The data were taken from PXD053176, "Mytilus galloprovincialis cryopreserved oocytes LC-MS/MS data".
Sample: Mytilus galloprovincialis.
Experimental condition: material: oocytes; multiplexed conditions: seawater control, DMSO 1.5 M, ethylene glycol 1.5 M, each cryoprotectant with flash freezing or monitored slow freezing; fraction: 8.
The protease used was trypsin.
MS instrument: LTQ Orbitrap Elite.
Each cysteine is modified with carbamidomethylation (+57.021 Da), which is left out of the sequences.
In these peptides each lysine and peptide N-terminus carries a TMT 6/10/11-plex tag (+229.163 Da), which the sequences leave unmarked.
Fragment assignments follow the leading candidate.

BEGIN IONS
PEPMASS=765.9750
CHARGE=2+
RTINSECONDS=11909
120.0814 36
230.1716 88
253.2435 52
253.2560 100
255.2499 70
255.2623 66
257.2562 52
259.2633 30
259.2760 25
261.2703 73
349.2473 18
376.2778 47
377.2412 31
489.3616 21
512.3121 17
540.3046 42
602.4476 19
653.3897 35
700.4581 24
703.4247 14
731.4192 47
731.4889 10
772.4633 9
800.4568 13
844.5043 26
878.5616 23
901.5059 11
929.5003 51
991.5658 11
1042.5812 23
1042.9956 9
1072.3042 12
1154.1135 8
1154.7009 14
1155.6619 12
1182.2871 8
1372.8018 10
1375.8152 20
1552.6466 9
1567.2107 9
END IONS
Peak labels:
y1 +K	376.2778
y2 +L	489.3616
y3 +L	602.4476
y4 +E	731.4889
y5 +F	878.5616
y7 +YL	1154.7009
b1 +F	377.2412
b2 +Y	540.3046
b3 +L	653.3897
b4 +F	800.4568
b5 +E	929.5003
b6 +L	1042.5812
b7 +L	1155.6619
a1	349.2473
a2	512.3121
a4	772.4633
a5	901.5059
Imm-F	120.0814
intact tag	230.1716
Hits:
- FYLFELLK (confidence 0.99)
PTMs: only the fixed ones; Monoisotopic mass: 1529.9263 Da; Precursor mass error: +5.9 ppm